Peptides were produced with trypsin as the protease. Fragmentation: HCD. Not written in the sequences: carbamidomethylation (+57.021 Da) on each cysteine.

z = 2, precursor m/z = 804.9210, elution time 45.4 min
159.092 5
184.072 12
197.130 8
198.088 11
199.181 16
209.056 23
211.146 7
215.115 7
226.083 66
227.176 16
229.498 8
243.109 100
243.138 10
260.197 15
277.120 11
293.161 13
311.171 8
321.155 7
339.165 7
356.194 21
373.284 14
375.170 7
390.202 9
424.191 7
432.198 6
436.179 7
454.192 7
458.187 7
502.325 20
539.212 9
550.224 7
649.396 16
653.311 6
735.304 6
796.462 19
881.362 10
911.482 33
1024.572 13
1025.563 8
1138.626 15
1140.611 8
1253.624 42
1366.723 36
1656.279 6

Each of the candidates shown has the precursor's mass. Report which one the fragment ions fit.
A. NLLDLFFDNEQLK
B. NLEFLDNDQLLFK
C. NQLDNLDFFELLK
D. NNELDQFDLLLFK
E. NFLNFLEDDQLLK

Option C: NQLDNLDFFELLK.

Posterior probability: 0.99
Annotated peaks: 260.197 is y2+, 373.284 is y3+, 502.325 is y4+, 649.396 is y5+, 796.462 is y6+, 911.482 is y7+, 1024.572 is y8+, 1138.626 is y9+, 1253.624 is y10+, 1366.723 is y11+, 243.109 is b2+, 356.194 is b3+, 226.083 is b2-NH3+, 339.165 is b3-NH3+, 454.192 is b4-NH3+, 215.115 is a2+, 199.181 is int(LL-CO), 227.176 is int(LL), 277.120 is int(FE), 390.202 is int(FEL), 424.191 is int(FFE), 458.187 is int(DNLD), 539.212 is int(DFFE)